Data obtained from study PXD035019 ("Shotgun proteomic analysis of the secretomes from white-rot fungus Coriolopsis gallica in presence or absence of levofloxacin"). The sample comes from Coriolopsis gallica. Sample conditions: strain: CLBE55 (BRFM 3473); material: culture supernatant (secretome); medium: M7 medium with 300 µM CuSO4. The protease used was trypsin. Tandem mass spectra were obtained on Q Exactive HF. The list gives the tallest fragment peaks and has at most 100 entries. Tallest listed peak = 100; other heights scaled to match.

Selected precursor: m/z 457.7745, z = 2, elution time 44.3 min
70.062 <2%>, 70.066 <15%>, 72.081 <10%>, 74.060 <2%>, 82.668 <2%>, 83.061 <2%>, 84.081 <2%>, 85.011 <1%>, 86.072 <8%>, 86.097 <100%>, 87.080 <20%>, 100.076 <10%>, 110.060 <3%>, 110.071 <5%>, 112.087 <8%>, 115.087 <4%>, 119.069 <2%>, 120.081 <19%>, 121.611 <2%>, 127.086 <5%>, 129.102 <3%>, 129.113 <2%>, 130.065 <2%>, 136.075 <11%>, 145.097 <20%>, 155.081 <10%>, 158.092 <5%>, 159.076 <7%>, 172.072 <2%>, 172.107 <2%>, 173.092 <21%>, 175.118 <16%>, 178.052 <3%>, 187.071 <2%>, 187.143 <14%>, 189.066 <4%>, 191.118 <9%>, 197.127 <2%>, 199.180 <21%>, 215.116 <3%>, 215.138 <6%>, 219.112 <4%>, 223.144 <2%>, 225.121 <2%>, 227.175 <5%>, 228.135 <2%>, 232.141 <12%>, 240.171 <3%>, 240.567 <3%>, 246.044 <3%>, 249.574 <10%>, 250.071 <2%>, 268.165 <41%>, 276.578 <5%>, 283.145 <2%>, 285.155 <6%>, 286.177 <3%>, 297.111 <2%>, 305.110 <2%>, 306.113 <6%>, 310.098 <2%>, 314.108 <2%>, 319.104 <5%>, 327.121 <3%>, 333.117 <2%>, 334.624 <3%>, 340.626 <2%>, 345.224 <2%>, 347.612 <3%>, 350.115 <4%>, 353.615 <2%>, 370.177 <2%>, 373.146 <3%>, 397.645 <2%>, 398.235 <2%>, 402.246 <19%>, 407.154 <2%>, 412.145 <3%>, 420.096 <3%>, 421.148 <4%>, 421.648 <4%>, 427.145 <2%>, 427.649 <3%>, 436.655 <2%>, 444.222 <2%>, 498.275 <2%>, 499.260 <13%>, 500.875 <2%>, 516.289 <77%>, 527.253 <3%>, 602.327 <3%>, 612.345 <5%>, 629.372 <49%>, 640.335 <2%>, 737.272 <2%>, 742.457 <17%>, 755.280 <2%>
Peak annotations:
- y(1) +R, 175.118
- y(2) +G, 232.141
- y(3) +L, 345.224
- y(4) +G, 402.246
- y(5) +N, 516.289
- y(6) +I, 629.372
- y(7) +L, 742.457
- b(2) +AT, 173.092
- b(3) +L, 286.177
- y(1)-NH3, 158.092
- y(2)-NH3, 215.116
- y(5)-NH3, 499.260
- y(6)-NH3, 612.345
- b(2)-H2O, 155.081
- b(3)-H2O, 268.165
- a(2), 145.097
- int NG, 172.072
- int TL-CO, 187.143
- int TL-H2O, 197.127
- int LI-CO, 199.180
- int TL, 215.138
- int LI, 227.175
- int IN, 228.135
- int ING, 285.155
- int LING, 398.235
- T immonium, 74.060
- L/I immonium, 86.097
- R-NH3 immonium, 112.087
- R immonium, 129.113
Sequence: ATLINGLGR
Assignment confidence: 99%
Next best: -
Molecular formula: C39H71N13O12 | Precursor error: -0.1 ppm | Explained intensity: 64% | Bond coverage: 7 of 8 | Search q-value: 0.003 | Neutral mass: 913.534 Da | Termini: one end was not made by the enzyme | Residues whose order the peaks leave open: A1-T2